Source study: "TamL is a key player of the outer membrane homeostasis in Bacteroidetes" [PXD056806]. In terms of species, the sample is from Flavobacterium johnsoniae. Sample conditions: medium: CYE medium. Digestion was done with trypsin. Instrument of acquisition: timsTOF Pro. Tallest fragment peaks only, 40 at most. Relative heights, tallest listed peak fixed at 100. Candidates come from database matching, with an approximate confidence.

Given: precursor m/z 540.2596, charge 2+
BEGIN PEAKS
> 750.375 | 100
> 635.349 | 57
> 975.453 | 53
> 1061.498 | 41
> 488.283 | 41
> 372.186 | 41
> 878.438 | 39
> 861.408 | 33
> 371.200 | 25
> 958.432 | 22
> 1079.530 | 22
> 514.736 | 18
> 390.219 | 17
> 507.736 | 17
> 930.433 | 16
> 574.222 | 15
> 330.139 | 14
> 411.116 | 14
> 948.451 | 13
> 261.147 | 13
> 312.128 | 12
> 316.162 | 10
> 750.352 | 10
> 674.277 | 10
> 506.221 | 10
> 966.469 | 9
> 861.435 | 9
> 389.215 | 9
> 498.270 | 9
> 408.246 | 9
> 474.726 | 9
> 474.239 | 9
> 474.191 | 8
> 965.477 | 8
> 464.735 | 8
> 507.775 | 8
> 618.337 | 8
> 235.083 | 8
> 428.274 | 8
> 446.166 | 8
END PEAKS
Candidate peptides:
1. NSQDFVQNK - firm, 99%
Modified residues: none | Formula: C45H70N14O17 | Calculated monoisotopic mass: 1078.5043 Da | Explained intensity: 52% | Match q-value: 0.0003 | Order not shown by the fragments: Q7-K9
Matched peaks:
750.375: y6
635.349: y5
488.283: y4
372.186: y3-NH3
878.438: y7
861.408: y7-NH3
574.222: b5-H2O
330.139: b3
948.451: y8-NH3
312.128: b3-H2O
674.277: b6-NH3
389.215: y3
474.726: y8-NH3²⁺
474.239: y8-H2O²⁺
965.477: y8